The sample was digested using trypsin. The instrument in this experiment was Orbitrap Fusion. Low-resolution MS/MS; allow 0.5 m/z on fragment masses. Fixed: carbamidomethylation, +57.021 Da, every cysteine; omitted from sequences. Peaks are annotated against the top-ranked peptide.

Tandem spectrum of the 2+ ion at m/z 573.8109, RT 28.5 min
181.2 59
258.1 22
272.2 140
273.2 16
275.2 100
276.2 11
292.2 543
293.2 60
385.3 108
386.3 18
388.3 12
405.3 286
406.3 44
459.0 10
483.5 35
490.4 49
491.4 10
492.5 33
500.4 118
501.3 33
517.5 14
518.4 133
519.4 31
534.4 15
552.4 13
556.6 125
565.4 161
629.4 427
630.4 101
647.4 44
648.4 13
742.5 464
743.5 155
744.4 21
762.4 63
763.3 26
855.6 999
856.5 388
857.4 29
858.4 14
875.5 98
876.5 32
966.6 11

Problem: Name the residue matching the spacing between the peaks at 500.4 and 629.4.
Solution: Observed difference: 129.0. Matching residue: glutamate (E). Residue mass: 129.0.

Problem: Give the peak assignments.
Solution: 855.6 y7, 292.2 b2, 742.5 y6, 629.4 y5, 856.5 y7 isotope, 405.3 b3, 743.5 y6 isotope, 272.2 y2, 518.4 b4, 500.4 y4, 385.3 y3, 275.2 b2-NH3, 875.5 b7, 762.4 b6, 490.4 a4, 406.3 b3 isotope, 647.4 b5, 492.5 y8++, 876.5 b7 isotope, 519.4 b4 isotope, 763.3 b6 isotope, 386.3 y3 isotope, 648.4 b5 isotope, 388.3 b3-NH3

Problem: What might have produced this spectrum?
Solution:
  YQLIEDLPR [almost certain]

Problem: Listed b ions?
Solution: b2, b3, b4, b5, b6 and b7.

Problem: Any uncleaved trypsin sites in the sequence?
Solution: Zero.